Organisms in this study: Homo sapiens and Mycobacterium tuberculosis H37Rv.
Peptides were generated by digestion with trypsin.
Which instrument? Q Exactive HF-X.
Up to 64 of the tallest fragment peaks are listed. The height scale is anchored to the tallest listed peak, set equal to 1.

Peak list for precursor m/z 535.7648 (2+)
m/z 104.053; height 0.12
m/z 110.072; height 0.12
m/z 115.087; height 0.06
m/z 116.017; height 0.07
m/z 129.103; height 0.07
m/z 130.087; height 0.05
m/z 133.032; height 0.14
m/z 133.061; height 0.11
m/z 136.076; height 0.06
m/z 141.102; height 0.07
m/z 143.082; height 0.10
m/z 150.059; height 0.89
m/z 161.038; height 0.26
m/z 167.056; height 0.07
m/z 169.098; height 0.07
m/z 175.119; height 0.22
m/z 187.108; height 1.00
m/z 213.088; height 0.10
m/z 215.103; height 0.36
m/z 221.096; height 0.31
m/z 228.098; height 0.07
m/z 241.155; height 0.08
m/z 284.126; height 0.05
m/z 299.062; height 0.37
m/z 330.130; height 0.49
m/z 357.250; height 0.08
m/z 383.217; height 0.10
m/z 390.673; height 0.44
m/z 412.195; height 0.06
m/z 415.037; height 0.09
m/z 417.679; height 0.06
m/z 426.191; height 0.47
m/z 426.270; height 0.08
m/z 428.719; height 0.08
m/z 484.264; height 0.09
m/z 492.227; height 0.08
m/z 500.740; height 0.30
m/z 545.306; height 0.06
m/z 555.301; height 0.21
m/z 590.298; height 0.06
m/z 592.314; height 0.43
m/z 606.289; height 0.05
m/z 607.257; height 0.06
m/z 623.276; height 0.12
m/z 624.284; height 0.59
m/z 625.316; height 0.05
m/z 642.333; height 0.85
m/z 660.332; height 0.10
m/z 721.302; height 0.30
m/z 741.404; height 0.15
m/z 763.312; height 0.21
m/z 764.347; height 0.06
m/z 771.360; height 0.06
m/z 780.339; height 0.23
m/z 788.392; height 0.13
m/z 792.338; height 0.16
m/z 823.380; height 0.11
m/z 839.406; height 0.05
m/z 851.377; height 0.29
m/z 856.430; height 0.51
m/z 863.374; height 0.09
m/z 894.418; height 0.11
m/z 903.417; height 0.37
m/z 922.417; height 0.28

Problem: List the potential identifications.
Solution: DVDVSATAHR (0.99)

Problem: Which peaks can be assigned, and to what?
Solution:
| m/z | ion |
|---|---|
| 175.119 | y1 |
| 383.217 | y3 |
| 484.264 | y4 |
| 555.301 | y5 |
| 642.333 | y6 |
| 741.404 | y7 |
| 856.430 | y8 |
| 428.719 | y8 2+ |
| 215.103 | b2 |
| 330.130 | b3 |
| 839.406 | y8-NH3 |
| 187.108 | a2 |
| 110.072 | immonium H |